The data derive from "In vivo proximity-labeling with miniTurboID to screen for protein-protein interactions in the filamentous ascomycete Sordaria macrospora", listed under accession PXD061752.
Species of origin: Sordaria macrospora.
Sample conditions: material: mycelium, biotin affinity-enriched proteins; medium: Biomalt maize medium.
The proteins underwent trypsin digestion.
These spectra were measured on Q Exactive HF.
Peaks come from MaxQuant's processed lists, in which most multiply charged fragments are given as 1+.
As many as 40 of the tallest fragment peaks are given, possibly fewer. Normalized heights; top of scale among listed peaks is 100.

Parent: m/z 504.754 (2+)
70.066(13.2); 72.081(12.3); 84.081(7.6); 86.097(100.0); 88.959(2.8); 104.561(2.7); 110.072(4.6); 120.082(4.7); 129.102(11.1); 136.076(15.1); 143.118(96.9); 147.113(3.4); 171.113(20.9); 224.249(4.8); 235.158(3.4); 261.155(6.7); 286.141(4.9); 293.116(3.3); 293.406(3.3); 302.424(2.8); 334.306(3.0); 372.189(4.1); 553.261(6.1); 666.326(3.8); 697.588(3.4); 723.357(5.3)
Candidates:
1) GLDGIYENK (prob. 0.99)
PTMs: none
Molecular formula: C44H69N11O16
Share of listed intensity explained: 81%
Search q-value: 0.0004
Protein match: N-acetyltransferase domain-containing protein (SMACR_04641, A0A8S8ZBM8)
Stretches of unproven order: G1-L2, G4-I5, Y6-E7
Fragment matches: immonium K-NH3 (84.081), immonium L/I (86.097), y1-H2O (129.102), immonium Y (136.076), a2 (143.118), y1 (147.113), b2 (171.113), y2 (261.155), b3 (286.141), internal-YE (293.116), y3-H2O (372.189), y4 (553.261), y6 (723.357)